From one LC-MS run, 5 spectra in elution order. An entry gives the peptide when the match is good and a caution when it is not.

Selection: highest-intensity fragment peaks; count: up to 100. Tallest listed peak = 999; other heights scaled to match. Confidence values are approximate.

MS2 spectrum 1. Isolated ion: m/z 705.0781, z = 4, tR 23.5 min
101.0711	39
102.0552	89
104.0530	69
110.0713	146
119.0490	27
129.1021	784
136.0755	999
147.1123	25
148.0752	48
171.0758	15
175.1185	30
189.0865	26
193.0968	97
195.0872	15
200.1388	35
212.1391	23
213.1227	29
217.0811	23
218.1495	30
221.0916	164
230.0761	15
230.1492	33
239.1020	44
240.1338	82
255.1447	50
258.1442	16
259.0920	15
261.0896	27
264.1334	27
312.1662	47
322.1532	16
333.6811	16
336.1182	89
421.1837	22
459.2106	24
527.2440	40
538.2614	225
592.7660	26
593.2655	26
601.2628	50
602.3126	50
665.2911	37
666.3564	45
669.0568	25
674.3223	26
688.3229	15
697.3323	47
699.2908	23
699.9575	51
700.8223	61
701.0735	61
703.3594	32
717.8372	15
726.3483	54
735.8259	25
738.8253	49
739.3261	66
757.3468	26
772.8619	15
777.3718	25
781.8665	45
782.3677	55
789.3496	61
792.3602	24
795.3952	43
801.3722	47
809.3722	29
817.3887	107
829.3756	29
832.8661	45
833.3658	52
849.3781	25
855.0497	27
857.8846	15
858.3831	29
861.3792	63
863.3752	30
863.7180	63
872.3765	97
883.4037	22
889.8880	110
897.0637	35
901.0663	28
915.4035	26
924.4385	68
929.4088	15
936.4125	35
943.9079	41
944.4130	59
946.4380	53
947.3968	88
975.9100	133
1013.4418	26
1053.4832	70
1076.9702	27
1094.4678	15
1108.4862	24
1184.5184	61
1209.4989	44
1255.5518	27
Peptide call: KTSEGVTNEKGTDSQAMEEEKPEGHV (0.99)
Calculated monoisotopic mass: 2816.2770 Da; Mass error: +2.2 ppm; From protein: Peptidyl-prolyl cis-trans isomerase FKBP5 (FKBP5, Q13451)
Annotation:
y(2)	255.14
y(3)	312.17
y(5)	538.26
y(6)	666.36
y(6)^2+	333.68
y(7)	795.40
y(8)	924.44
y(9)	1053.48
y(9)^2+	527.24
y(10)	1184.52
y(10)^2+	592.77
y(11)	1255.55
y(13)^2+	735.83
y(16)^2+	872.38
y(17)^2+	936.41
y(20)^2+	1108.49
y(20)^3+	739.33
y(24)^3+	863.38
y(25)^3+	897.06
b(2)	230.15
b(6)	602.31
b(7)	703.36
b(9)	946.44
b(13)^2+	674.32
b(14)^2+	717.84
b(15)^2+	781.87
b(24)^3+	855.05
b(2)-H2O	212.14
b(2)-NH3	213.12
b(9)-NH3	929.41
b(15)-H2O^2+	772.86
precursor-NH3^4+	700.82
int GVT-H2O	240.13
int GVT	258.14
int PEGH	421.18
Q immonium	101.07
E immonium	102.06
M immonium	104.05
H immonium	110.07
y(10)^2+ M+1	593.27
precursor-NH3^4+ M+1	701.07
b(15)^2+ M+1	782.37

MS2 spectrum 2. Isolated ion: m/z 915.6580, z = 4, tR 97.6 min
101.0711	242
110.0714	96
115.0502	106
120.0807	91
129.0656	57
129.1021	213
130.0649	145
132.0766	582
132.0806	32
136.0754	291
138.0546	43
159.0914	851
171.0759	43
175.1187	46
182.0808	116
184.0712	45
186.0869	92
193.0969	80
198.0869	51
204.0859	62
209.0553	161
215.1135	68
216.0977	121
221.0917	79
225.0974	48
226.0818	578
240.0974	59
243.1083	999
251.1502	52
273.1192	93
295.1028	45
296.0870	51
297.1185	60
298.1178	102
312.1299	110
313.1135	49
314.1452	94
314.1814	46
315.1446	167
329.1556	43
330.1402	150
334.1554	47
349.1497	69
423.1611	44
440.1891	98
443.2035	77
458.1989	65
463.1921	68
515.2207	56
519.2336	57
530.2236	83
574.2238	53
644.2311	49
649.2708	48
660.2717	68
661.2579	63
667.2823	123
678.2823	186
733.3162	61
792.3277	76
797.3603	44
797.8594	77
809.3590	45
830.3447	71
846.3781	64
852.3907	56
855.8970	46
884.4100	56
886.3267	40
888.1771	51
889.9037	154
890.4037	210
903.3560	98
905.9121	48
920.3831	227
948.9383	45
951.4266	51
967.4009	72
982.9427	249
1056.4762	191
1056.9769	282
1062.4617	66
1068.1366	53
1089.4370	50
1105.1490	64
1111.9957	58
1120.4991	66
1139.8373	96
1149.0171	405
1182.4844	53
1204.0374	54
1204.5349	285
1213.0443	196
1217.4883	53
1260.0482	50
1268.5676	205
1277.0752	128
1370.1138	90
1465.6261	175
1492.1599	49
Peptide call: NQSQGYNQWQQGQFWGQKPWSQHYHQGYY picked at isotope +1 (0.90)
Calculated monoisotopic mass: 3657.5987 Da; From protein: Heterogeneous nuclear ribonucleoprotein U (HNRNPU, Q00839)
Annotation:
y(1)	182.08
y(4)	530.22
y(5)	667.28
y(6)	830.34
y(7)	967.40
y(9)	1182.48
y(11)	1465.63
y(11)^2+	733.32
y(12)^2+	797.36
y(14)^2+	889.90
y(15)^2+	982.94
y(16)^2+	1056.48
y(17)^2+	1120.50
y(18)^2+	1149.02
y(19)^2+	1213.04
y(20)^2+	1277.08
y(21)^2+	1370.11
b(2)	243.11
b(3)	330.14
b(4)	458.20
b(5)	515.22
b(6)	678.28
b(7)	792.33
b(8)	920.38
y(13)-H2O^2+	852.39
y(17)-NH3^2+	1112.00
y(19)-H2O^2+	1204.04
y(19)-NH3^2+	1204.53
y(20)-NH3^2+	1268.57
b(2)-H2O	225.10
b(2)-NH3	226.08
b(3)-H2O	312.13
b(3)-NH3	313.11
b(4)-H2O	440.19
b(6)-H2O	660.27
b(6)-NH3	661.26
b(8)-NH3	903.36
b(9)-NH3	1089.44
b(10)-NH3	1217.49
a(2)	215.11
int QG	186.09
int GY-CO	193.10
int QS-H2O	198.09
int QS	216.10
int GY	221.09
int SQG	273.12
int QQG	314.15
int GQK	314.18
int QW	315.14
int FW	334.16
int QGY	349.15
int QWQ	443.20
int QGYN	463.19
int GQFW	519.23
Q immonium	101.07
H immonium	110.07
F immonium	120.08
Y immonium	136.08
W immonium	159.09
y(12)^2+ M+1	797.86
y(14)^2+ M+1	890.40
y(16)^2+ M+1	1056.98

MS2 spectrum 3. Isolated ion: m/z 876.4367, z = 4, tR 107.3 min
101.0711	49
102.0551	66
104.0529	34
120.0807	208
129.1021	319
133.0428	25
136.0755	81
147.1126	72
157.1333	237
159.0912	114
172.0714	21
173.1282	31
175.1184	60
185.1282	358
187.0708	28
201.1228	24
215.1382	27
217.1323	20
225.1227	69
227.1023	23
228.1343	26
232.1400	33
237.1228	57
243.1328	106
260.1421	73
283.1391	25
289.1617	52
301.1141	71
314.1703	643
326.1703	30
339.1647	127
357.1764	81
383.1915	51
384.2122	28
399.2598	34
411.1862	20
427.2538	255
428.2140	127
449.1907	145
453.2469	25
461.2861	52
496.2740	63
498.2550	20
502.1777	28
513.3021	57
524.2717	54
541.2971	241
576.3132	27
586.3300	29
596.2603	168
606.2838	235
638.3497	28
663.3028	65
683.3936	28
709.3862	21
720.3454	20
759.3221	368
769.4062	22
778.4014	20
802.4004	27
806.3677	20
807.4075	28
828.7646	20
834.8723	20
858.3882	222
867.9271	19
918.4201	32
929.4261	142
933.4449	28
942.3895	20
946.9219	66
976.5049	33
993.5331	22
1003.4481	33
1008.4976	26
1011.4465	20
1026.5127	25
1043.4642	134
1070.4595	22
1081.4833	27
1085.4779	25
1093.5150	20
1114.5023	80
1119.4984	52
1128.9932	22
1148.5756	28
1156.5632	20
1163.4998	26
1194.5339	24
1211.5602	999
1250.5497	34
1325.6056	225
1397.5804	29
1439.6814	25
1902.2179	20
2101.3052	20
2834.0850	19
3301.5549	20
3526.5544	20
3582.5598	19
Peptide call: MKVENFEAAVHFYGKAIELNPANAVYFC[Carbamidomethyl]NR (0.90)
Calculated monoisotopic mass: 3501.6962 Da; Mass error: +6.1 ppm; From protein: Small glutamine-rich tetratricopeptide repeat-containing protein alpha (SGTA, O43765)
Annotation:
y(1)	175.12
y(2)	289.16
y(3)	449.19
y(4)	596.26
y(5)	759.32
y(6)	858.39
y(7)	929.43
y(8)	1043.46
y(9)	1114.50
y(10)	1211.56
y(10)^2+	606.28
y(11)	1325.61
y(11)^2+	663.30
b(2)	260.14
y(10)-NH3	1194.53
b(9)-NH3	1003.45
int AI-CO	157.13
int AI	185.13
int IE-CO	215.14
int IE-H2O	225.12
int LN	228.13
int IE	243.13
int NPA	283.14
int AIE	314.17
int ELN-H2O	339.16
int ELN	357.18
int AIEL	427.25
int PANAV	453.25
E immonium	102.06
M immonium	104.05
F immonium	120.08
C(cam) immonium	133.04
Y immonium	136.08

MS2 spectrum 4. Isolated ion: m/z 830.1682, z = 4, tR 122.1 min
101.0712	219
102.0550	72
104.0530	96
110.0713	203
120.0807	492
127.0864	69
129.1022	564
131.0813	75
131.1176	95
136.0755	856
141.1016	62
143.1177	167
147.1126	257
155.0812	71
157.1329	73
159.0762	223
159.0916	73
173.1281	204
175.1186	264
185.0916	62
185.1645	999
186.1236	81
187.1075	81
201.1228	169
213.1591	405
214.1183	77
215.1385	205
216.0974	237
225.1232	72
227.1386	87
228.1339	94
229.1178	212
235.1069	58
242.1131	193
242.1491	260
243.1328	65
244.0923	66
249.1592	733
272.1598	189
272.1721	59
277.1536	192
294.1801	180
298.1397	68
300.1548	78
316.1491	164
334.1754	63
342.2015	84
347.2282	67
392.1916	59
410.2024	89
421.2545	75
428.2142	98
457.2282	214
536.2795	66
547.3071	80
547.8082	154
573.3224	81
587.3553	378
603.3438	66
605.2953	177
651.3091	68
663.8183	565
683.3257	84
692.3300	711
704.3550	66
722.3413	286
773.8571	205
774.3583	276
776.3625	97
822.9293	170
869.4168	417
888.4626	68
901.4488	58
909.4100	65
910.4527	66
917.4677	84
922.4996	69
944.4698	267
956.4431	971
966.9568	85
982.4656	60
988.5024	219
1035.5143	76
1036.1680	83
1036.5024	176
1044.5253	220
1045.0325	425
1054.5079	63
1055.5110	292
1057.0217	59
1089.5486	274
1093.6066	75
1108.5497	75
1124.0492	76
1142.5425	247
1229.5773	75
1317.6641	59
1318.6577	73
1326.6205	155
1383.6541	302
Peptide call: SNSTARNVTWKLGSRLYGPSSVSFADDFVR (0.90)
Calculated monoisotopic mass: 3316.6589 Da; Mass error: -4.6 ppm; From protein: Serpin H1 (SERPINH1, P50454)
Annotation:
y(1)	175.12
y(3)	421.25
y(4)	536.28
y(5)	651.31
y(6)	722.34
y(7)	869.42
y(8)	956.44
y(9)	1055.51
y(10)	1142.54
y(11)	1229.58
y(12)	1326.62
y(12)^2+	663.82
y(13)	1383.65
y(13)^2+	692.33
y(14)^2+	773.86
b(19)^2+	1045.03
y(13)-H2O^2+	683.33
b(9)-H2O^2+	457.23
int GPS	242.11
int LYG	334.18
int PSSVSF	605.30
F immonium	120.08
Y immonium	136.08
W immonium	159.09
y(14)^2+ M+1	774.36

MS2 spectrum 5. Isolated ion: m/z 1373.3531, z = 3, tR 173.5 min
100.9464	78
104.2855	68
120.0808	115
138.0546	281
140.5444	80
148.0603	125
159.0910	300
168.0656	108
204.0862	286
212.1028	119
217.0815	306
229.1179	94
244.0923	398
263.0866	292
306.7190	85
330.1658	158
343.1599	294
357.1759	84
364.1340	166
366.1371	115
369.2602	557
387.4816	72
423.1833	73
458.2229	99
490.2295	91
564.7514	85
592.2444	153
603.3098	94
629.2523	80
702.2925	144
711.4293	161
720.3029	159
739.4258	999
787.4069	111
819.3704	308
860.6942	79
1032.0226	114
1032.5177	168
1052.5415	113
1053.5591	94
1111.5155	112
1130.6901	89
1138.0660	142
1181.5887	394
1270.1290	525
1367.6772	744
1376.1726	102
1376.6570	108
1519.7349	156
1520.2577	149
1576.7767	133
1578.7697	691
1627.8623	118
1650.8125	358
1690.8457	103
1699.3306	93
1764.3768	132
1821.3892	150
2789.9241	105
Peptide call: RVLPC[Carbamidomethyl]IPSEEWPNPPTLQEAGLSHTEVLFVQDLTDE picked at isotope +1 (0.60); or RVLPC[Carbamidomethyl]IPSEEWPNPPTLQ[Deamidated]EAGLSHTEVLFVQDLTDE (0.25); or another sequence or form (0.15)
From protein: FAS-associated factor 2 (FAF2, Q96CS3)
Annotation, assuming the first:
y(1)	148.06
y(2)	263.09
y(3)	364.13
y(5)	592.24
y(6)	720.30
y(7)	819.37
y(23)^2+	1270.13
b(3)	369.26
b(6)	739.43
b(10)	1181.59
b(11)	1367.68
b(13)	1578.77
y(6)-H2O	702.29
b(2)-NH3^2+	120.08
b(30)-NH3^2+	1690.85
a(6)	711.43
int PN	212.10
int SE	217.08
int EV	229.12
int QD	244.09
int TEV	330.17
int VQD	343.16
int QDL	357.18
int QDLT	458.22
int FVQD	490.23
int PSEEW	629.25
W immonium	159.09

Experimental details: Organism(s): Homo sapiens. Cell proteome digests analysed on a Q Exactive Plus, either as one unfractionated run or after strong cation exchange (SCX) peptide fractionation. Fragmentation was carried out by HCD.